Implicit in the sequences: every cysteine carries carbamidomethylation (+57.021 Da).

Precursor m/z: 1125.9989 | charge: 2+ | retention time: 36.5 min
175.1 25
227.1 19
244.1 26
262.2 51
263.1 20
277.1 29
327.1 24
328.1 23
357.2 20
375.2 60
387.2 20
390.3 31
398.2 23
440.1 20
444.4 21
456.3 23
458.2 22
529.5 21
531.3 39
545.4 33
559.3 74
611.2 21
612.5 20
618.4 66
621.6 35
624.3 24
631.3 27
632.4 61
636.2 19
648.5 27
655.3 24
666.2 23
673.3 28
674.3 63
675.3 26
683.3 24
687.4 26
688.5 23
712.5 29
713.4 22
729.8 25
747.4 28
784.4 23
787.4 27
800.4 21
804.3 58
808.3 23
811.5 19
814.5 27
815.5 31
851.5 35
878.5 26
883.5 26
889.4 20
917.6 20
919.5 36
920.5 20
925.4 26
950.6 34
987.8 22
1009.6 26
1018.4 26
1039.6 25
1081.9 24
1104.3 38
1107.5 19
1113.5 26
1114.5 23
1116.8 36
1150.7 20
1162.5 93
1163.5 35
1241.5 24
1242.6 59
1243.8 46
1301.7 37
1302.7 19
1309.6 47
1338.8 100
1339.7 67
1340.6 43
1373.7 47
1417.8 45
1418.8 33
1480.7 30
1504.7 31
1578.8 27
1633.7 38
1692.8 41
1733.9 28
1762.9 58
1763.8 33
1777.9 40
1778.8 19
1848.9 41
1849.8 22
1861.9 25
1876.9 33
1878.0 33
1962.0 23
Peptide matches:
1. TREGN[+0.9840]DLYYEMMESGVIDK (confidence 98%)
Modified residues: deamidation on N5
Monoisotopic mass: 2249.9821 Da
Bond coverage: 15 of 18
Stretches of unproven order: T1-E3, D18-K19
Peak assignments: 559.3 [b5]; 618.4 [y6]; 674.3 [b6]; 375.2 [y3]; 1242.6 [b10]; 262.2 [y2]; 1373.7 [b11]; 1243.8 [b10 M+1]; 1692.8 [y14]; 1777.9 [b15]; 531.3 [y5]; 1633.7 [b13]; 1301.7 [y11]; 1116.8 [prec-H2O(2+)]; 950.6 [b8]; 1876.9 [b16]; 1878.0 [b16 M+1]; 1504.7 [b12]; 747.4 [y7]; 787.4 [b7]; 675.3 [b6 M+1]; 878.5 [y8]; 244.1 [y2-H2O]; 1009.6 [y9]; 687.4 [b11(2+)]; 1113.5 [b9]; 456.3 [y4-H2O]; 1114.5 [b9 M+1]; 444.4 [b4]; 387.2 [b3]; 889.4 [b15(2+)]; 1778.8 [b15 M+1]; 1302.7 [y11 M+1]

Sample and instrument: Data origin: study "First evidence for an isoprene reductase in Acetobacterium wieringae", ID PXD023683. Sample conditions: organism: enrichment culture (Acetobacterium wieringae and Comamonas sp.); material: cells; medium: H2/bicarbonate minimal medium; treatment: isoprene; time: 10 days. The digesting enzyme was trypsin. Tandem mass spectra were obtained on Orbitrap Fusion Lumos by means of HCD fragmentation. Expect fragment mass errors of up to 0.5 m/z.